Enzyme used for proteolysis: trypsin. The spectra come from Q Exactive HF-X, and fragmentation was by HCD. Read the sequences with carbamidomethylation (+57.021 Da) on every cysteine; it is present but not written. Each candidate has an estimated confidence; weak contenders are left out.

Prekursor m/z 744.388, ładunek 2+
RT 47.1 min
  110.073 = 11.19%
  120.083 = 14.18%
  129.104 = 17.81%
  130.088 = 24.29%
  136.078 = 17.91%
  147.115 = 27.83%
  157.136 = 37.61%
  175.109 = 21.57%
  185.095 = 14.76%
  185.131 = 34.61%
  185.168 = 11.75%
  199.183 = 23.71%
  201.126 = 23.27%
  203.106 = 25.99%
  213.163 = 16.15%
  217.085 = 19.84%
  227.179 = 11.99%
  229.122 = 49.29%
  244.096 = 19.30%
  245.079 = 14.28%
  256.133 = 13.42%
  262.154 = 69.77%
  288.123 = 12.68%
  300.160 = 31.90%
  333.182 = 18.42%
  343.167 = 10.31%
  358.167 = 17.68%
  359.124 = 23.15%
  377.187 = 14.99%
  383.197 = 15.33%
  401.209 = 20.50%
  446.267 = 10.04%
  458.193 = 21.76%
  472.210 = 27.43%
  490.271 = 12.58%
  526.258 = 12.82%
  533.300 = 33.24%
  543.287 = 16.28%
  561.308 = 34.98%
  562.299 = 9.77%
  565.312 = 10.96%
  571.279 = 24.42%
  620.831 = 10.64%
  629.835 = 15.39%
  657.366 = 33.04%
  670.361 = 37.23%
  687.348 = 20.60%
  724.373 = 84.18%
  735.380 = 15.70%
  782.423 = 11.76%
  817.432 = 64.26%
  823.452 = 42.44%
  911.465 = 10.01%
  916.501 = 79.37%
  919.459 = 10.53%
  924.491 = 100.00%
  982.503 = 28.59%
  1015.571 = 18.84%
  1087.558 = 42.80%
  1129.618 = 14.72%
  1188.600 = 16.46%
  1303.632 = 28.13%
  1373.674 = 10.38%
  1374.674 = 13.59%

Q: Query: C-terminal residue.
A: Arginine, written R.

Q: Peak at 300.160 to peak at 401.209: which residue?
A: A gap of 101.049 fits threonine (T), residue mass 101.048.

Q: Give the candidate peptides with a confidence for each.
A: LADTYTVYAIDSR
Probability: 90%

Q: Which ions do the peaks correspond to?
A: 136.078 = immonium Y | 157.136 = a2+ | 185.131 = b2+ | 262.154 = y2+ | 288.123 = internal ADT | 300.160 = b3+ | 377.187 = y3+ | 383.197 = b4-H2O+ | 401.209 = b4+ | 490.271 = y4+ | 561.308 = y5+ | 724.373 = y6+ | 735.380 = precursor-H2O++ | 924.491 = y8+ | 1087.558 = y9+ | 1188.600 = y10+ | 1303.632 = y11+ | 1374.674 = y12+
Apparently also in the isolation window: IDENVVFHSLGEK (2+), giving 147.115 = y1+ | 229.122 = b2+ | 333.182 = y3+ | 358.167 = b3+ | 446.267 = y4+ | 472.210 = b4+ | 533.300 = y5+ | 571.279 = b5+ | 670.361 = y6+ | 817.432 = y7+ | 916.501 = y8+ | 1015.571 = y9+ | 1129.618 = y10+